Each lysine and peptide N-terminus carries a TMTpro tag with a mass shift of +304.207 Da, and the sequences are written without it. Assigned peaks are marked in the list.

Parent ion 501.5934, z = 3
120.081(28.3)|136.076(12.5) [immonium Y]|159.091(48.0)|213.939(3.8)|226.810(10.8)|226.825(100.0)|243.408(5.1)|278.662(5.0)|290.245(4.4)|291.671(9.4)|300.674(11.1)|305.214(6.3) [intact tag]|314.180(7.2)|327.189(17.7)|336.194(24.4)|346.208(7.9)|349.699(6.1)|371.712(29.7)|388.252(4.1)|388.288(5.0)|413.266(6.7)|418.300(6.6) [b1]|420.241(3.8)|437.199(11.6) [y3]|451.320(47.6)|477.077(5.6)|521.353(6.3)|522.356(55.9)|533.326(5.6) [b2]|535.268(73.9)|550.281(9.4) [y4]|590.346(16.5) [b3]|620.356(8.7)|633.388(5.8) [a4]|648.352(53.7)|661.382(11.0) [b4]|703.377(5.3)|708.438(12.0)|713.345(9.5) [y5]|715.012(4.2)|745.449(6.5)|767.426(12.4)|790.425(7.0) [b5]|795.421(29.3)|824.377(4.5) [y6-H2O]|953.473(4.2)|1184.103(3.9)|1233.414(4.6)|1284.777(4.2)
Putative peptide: LDGAEYLMMR (confidence 0.90)
Matched intensity: 14%
Cleavages seen: 7 of 9
Organism: Bdellovibrio bacteriovorus
Neutral mass: 1501.758 Da

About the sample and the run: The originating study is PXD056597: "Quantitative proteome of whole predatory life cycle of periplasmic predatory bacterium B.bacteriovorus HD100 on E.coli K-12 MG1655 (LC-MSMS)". The sample was taken from Bdellovibrio bacteriovorus HD100. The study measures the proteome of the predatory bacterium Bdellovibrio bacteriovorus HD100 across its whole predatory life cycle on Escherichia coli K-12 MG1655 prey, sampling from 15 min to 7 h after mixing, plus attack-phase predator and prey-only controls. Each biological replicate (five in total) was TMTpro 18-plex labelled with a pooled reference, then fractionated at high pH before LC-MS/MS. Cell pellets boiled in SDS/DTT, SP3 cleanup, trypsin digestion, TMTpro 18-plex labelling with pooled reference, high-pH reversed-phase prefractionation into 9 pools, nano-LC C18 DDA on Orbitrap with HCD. Conditions of this sample: strain: HD100 and K-12 MG1655; material: cell pellet; genotype: wild type; medium: Ca/HEPES buffer. Enzyme used for proteolysis: trypsin. Spectra were acquired on Orbitrap Fusion Lumos.